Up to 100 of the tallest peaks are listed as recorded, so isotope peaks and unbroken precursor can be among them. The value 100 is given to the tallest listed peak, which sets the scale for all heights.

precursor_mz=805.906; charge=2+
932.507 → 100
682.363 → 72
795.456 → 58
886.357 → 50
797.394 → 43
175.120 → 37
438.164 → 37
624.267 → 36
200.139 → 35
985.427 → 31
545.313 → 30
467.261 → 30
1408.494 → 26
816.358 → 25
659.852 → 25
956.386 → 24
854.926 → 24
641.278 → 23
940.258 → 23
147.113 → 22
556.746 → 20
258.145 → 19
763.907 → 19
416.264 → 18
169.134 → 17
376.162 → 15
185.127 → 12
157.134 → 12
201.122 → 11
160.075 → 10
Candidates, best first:
#1 (-17.03)-QYYLQHIHELQR (99%)
Calculated mass: 1609.8001 Da | Matched intensity: 49% | Bond coverage: 7 of 11 | Stretches of unproven order: Q1-Y3, L4-Q5, L10-Q11
Fragment ions: 175.120 -> y1; 416.264 -> y3; 545.313 -> y4; 682.363 -> y5; 795.456 -> y6; 932.507 -> y7; 438.164 -> b3; 816.358 -> b6; 659.852 -> y10-H2O 2+; 797.394 -> p-NH3 2+

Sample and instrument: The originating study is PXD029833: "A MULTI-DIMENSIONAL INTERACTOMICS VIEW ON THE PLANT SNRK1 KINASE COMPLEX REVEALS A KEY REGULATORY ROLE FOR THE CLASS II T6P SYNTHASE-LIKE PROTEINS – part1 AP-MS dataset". Sample origin: Arabidopsis thaliana. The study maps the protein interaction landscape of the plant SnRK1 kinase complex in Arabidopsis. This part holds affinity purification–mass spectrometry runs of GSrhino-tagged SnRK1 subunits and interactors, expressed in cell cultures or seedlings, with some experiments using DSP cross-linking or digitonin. Proteolytic enzyme: trypsin.